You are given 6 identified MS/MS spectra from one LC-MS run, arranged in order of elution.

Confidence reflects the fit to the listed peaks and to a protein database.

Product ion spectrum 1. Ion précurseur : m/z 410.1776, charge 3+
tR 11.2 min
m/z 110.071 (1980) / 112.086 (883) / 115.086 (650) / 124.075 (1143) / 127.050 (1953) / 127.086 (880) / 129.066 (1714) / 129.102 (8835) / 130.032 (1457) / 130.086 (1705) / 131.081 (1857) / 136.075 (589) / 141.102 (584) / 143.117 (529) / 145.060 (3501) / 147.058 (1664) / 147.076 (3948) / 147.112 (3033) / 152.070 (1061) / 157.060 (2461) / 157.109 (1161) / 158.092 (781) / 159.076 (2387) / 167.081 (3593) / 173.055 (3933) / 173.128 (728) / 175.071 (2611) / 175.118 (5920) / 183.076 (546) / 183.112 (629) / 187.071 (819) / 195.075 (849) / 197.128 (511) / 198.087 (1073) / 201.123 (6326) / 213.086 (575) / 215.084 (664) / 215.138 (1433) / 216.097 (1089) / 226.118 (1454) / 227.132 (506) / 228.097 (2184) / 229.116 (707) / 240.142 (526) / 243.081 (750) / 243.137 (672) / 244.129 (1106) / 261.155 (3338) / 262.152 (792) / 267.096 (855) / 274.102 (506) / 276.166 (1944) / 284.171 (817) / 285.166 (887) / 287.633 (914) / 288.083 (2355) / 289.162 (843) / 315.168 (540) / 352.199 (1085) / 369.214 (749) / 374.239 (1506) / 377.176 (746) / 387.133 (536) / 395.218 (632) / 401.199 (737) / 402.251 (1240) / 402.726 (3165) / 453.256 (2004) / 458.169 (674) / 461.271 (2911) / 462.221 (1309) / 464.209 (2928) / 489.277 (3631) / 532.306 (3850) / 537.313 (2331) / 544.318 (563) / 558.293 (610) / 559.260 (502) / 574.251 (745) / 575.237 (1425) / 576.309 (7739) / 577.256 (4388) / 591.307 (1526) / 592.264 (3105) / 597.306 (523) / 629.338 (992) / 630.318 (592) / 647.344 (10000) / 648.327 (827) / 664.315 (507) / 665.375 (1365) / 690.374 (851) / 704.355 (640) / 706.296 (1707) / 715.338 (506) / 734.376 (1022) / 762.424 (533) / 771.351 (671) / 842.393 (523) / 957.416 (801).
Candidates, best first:
1. C[+71.0371]PDAC[+71.0371]NAQHK [90%]
Precursor neutral mass: 1227.511 Da
Peak labels:
m/z 129.102: y1-H2O
m/z 147.112: y1
m/z 110.071: immonium H
m/z 130.086: y1-NH3
m/z 147.058: a1
m/z 284.171: y2
m/z 957.416: y8
m/z 458.169: b4
m/z 771.351: y6
m/z 387.133: b3
m/z 597.306: y5
m/z 842.393: y7

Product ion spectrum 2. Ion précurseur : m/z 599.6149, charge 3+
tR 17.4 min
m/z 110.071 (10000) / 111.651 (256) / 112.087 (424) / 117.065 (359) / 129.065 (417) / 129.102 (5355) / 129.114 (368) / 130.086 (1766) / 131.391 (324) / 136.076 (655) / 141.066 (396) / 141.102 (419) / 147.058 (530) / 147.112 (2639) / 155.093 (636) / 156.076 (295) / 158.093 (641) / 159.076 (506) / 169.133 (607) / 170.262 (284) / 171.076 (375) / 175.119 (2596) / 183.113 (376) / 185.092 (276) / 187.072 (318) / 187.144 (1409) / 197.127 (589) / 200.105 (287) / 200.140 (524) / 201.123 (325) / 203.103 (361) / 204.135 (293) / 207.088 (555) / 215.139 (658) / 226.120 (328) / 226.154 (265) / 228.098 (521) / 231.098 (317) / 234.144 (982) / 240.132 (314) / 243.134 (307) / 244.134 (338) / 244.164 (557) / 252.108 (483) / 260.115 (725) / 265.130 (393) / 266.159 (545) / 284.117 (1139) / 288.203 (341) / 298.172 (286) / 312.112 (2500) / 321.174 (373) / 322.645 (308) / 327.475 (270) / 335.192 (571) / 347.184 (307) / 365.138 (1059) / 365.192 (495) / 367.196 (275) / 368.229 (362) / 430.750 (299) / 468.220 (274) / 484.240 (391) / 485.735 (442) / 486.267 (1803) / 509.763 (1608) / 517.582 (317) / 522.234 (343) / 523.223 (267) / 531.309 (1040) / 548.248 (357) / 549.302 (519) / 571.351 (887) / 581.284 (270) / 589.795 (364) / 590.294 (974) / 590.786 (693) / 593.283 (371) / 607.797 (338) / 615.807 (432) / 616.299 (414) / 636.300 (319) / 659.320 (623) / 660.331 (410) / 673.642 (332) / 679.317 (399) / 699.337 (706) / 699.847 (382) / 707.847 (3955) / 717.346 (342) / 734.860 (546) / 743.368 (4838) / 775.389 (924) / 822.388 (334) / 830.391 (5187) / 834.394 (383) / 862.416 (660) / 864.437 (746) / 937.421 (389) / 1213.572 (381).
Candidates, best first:
1. HC[+71.0371]APSPDRSPELSSSR [90%]
Precursor neutral mass: 1795.823 Da
Peak labels:
m/z 110.071: immonium H
m/z 830.391: y15 2+
m/z 743.368: y14 2+
m/z 707.847: y13 2+
m/z 175.119: y1
m/z 312.112: b2
m/z 509.763: y9 2+
m/z 284.117: b5 2+
m/z 365.138: b3-H2O
m/z 775.389: y7
m/z 699.337: y13-NH3 2+
m/z 862.416: y8
m/z 215.139: int. EL-CO
m/z 158.093: y1-NH3
m/z 659.320: y12 2+
m/z 734.860: y14-NH3 2+
m/z 549.302: y5
m/z 615.807: y11 2+
m/z 112.087: immonium R-NH3
m/z 660.331: y6-H2O
m/z 1213.572: y11-NH3
m/z 183.113: int. LS-H2O
m/z 129.114: immonium R
m/z 201.123: int. LS
m/z 243.134: int. EL
m/z 185.092: int. PS

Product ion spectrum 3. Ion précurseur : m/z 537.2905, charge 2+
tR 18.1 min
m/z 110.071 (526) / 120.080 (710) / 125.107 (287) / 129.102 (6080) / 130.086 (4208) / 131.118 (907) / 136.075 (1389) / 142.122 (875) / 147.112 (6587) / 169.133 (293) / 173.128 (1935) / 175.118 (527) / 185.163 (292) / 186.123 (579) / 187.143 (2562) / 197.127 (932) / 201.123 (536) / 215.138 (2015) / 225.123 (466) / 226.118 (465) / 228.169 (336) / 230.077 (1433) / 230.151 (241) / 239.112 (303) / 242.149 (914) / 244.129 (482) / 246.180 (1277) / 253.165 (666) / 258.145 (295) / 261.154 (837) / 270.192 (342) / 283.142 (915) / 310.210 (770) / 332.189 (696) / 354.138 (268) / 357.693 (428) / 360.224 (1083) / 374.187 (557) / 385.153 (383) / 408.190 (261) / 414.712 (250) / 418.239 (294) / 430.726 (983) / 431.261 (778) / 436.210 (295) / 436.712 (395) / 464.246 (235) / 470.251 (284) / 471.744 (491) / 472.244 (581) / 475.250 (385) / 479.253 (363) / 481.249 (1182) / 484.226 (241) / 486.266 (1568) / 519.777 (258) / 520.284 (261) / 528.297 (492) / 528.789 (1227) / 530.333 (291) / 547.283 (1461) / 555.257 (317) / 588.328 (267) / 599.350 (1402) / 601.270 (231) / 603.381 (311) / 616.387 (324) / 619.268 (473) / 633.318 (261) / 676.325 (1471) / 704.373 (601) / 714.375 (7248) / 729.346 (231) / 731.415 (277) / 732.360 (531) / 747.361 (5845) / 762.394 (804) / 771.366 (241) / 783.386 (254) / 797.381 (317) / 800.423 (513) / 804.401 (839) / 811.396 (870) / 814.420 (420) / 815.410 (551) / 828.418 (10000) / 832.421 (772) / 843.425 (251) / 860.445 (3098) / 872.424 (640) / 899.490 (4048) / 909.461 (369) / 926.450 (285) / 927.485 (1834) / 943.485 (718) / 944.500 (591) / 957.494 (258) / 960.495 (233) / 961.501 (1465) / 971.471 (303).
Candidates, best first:
1. IQQC[+71.0371]VVANK [90%]
Precursor neutral mass: 1072.566 Da
Peak labels:
m/z 147.112: y1
m/z 129.102: y1-H2O
m/z 130.086: y1-NH3
m/z 927.485: b8
m/z 528.789: parent-NH3 2+
m/z 242.149: b2
m/z 261.154: y2
m/z 431.261: y4
m/z 832.421: y7
m/z 943.485: y8-NH3
m/z 332.189: y3
m/z 704.373: y6
m/z 472.244: y8-NH3 2+
m/z 815.410: y7-NH3
m/z 528.297: parent-H2O 2+
m/z 244.129: y2-NH3
m/z 225.123: b2-NH3
m/z 909.461: b8-H2O
m/z 530.333: y5
m/z 960.495: y8
Probably co-isolated: LRSEIDNVK, 2+, precursor 537.30. Ions: y2 246.180, b2 270.192, y3 360.224, y4 475.250, b4 486.266, b5 599.350, b6 714.375, y7 804.401, b7 828.418

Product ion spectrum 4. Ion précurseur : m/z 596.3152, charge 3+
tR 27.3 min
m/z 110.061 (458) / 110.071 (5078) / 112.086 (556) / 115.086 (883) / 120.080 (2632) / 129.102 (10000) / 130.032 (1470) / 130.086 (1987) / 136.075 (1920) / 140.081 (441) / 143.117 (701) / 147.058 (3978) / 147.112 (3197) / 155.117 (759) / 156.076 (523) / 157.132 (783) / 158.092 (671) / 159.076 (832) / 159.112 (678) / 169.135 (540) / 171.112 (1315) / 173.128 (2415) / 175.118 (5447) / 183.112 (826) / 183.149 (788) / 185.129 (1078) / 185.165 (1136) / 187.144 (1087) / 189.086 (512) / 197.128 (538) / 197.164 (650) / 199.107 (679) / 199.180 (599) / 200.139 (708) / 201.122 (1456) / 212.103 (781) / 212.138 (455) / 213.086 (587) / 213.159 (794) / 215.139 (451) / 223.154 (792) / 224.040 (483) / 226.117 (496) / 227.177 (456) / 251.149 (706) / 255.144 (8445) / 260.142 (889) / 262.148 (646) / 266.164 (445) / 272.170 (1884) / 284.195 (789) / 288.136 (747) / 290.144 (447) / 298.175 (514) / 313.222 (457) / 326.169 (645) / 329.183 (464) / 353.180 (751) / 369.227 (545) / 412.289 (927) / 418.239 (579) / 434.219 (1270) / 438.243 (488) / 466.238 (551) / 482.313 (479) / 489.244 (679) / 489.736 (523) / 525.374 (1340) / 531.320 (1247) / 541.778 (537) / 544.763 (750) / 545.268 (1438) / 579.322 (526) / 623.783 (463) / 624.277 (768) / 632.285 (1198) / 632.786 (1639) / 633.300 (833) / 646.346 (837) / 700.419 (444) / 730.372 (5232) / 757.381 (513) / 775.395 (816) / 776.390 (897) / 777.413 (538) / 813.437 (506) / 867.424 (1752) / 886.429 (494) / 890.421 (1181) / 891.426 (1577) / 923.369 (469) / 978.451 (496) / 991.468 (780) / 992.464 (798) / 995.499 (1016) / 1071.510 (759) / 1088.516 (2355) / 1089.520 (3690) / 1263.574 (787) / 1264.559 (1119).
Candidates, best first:
1. KAIVIC[+71.0371]PTDEDLKDR [90%]
Precursor neutral mass: 1785.924 Da
Peak labels:
m/z 175.118: y1
m/z 1088.516: y9
m/z 525.374: b5
m/z 531.320: y4
m/z 890.421: y7
m/z 412.289: b4
m/z 646.346: y5
m/z 183.112: b2-NH3
m/z 775.395: y6
m/z 992.464: y8 isotope
m/z 991.468: y8
m/z 544.763: y9 2+
m/z 200.139: b2
m/z 158.092: y1-NH3
m/z 418.239: y3
m/z 112.086: immonium R-NH3
m/z 757.381: y6-H2O
m/z 313.222: b3
m/z 290.144: y2
m/z 266.164: y4 2+

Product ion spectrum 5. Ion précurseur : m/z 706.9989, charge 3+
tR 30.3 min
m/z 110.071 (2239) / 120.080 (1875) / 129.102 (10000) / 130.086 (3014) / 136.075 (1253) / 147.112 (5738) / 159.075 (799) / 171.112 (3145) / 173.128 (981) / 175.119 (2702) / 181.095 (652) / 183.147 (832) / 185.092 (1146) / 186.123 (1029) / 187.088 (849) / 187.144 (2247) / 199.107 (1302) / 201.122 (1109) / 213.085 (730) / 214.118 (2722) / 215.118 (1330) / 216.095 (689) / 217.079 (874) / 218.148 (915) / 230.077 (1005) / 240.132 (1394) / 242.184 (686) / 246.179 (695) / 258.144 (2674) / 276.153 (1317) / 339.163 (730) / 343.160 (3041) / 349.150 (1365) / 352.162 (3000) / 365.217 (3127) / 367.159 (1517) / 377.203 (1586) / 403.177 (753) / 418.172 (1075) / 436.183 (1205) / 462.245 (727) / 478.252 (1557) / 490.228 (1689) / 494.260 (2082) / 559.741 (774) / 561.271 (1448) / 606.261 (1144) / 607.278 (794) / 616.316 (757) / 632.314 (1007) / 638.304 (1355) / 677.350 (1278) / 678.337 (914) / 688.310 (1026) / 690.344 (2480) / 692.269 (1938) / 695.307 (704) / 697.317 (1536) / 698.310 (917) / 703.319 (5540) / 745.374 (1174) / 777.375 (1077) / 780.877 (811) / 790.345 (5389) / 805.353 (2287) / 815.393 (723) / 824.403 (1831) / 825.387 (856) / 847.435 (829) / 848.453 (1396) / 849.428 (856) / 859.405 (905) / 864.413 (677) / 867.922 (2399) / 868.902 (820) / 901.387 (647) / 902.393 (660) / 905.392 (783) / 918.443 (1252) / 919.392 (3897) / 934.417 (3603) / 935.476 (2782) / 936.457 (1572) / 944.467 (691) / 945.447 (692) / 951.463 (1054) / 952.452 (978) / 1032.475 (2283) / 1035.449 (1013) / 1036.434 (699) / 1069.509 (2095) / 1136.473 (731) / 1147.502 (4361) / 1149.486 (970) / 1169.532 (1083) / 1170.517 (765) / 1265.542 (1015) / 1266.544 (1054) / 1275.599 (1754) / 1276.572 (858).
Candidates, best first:
1. EGPTSSATLKDLESPC[+71.0371]QER [90%]
Precursor neutral mass: 2117.975 Da
Peak labels:
m/z 703.319: y5
m/z 790.345: y6
m/z 1147.502: y9
m/z 919.392: y7
m/z 343.160: y5-H2O 2+
m/z 352.162: y5 2+
m/z 175.119: y1
m/z 867.922: y15 2+
m/z 1032.475: y8
m/z 1069.509: b11-H2O
m/z 824.403: y14 2+
m/z 1275.599: y10
m/z 367.159: b4-H2O
m/z 638.304: y10 2+
m/z 918.443: y16 2+
m/z 745.374: y12 2+
m/z 606.261: y4
m/z 859.405: y15-NH3 2+
m/z 159.075: a2
m/z 815.393: y14-H2O 2+
m/z 902.393: y7-H2O isotope
m/z 901.387: y7-H2O

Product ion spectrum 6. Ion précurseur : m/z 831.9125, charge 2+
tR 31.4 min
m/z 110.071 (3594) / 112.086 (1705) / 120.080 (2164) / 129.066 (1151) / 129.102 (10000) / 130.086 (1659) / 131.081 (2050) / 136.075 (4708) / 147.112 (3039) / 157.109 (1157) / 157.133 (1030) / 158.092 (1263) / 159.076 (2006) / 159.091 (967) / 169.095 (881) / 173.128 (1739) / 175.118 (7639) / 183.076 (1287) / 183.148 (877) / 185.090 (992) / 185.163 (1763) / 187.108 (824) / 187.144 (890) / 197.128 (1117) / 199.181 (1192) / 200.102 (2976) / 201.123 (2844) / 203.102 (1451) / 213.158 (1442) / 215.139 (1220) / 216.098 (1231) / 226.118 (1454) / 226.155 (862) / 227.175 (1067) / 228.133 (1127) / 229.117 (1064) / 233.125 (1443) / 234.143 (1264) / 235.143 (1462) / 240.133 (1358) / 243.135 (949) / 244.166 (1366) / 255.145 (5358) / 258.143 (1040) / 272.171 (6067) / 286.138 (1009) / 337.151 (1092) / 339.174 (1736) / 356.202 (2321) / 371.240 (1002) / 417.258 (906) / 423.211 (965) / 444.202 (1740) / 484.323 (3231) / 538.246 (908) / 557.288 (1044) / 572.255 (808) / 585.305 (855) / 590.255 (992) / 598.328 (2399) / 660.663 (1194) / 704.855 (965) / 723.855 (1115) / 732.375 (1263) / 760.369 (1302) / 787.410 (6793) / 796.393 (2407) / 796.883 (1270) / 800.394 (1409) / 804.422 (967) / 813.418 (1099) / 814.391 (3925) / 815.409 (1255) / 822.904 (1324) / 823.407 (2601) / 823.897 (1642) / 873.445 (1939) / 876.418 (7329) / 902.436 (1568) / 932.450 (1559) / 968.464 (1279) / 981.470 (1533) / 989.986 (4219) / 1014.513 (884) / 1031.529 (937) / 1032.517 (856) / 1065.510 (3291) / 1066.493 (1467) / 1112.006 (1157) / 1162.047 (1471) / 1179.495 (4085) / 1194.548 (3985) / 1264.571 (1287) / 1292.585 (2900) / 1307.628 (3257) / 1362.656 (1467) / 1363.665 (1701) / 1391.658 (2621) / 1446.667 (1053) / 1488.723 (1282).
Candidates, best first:
1. AQRIEYDC[+71.0371]ELVPR [90%]
Precursor neutral mass: 1661.810 Da
Peak labels:
m/z 175.118: y1
m/z 876.418: b7
m/z 787.410: y6
m/z 272.171: y2
m/z 255.145: y2-NH3
m/z 136.075: immonium Y
m/z 1179.495: b9
m/z 1194.548: y9
m/z 1065.510: y8
m/z 1307.628: y10
m/z 484.323: y4
m/z 200.102: b2
m/z 1292.585: b10
m/z 1391.658: b11
m/z 823.407: parent-NH3 2+
m/z 796.393: y12 2+
m/z 598.328: b5
m/z 356.202: b3
m/z 185.163: int. LV-CO
m/z 339.174: b3-NH3
m/z 112.086: immonium R-NH3
m/z 1363.665: a11
m/z 902.436: y7
m/z 213.158: int. LV
m/z 822.904: parent-H2O 2+
m/z 183.076: b2-NH3
m/z 1488.723: b12
m/z 158.092: y1-NH3
m/z 732.375: y11 2+
m/z 215.139: int. IE-CO
m/z 157.109: y1-H2O
m/z 197.128: int. VP
m/z 723.855: y11-NH3 2+
m/z 371.240: y3
m/z 590.255: b9 2+
m/z 243.135: int. IE

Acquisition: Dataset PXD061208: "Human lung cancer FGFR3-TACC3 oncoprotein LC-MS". The sample comes from Homo sapiens. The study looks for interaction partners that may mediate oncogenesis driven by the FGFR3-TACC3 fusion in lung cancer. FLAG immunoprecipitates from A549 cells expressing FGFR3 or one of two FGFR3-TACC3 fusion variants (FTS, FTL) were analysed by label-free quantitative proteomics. RIPA lysis, anti-FLAG M2 bead immunoprecipitation, FASP trypsin digestion; nanoLC (C18, 60 min gradient) on Orbitrap Exploris 480 with FAIMS (-40/-60 V), DDA HCD, label-free. Conditions of this sample: strain: A549; material: cell lysate immunoprecipitate; genotype: FGFR3 overexpression; extract: anti-FLAG immunoprecipitation. Digestion protease: trypsin. Setup: Orbitrap Exploris 480, HCD.